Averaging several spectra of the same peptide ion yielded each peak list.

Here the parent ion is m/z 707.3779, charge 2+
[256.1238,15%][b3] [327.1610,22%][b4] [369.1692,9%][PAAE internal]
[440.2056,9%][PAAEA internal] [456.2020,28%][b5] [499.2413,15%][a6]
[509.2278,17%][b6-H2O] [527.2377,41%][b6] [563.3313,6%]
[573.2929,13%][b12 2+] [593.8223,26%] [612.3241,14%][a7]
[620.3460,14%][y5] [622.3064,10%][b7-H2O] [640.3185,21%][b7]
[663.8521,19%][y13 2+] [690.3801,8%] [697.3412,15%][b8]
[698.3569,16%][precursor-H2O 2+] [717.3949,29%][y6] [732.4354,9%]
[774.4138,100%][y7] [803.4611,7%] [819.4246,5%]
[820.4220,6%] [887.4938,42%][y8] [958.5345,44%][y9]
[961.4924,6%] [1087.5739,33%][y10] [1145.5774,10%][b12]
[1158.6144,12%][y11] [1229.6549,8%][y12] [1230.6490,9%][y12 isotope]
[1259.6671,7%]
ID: SPAAEALGPTHLLH [high, 99%]
Molecular formula: C63H100N18O19
Theoretical neutral mass: 1412.7412 Da
Matched intensity: 87%
Residues whose order the peaks leave open: T10-L12, L13-H14

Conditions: The sample originates from Zea mays. How were the ions fragmented? By CID.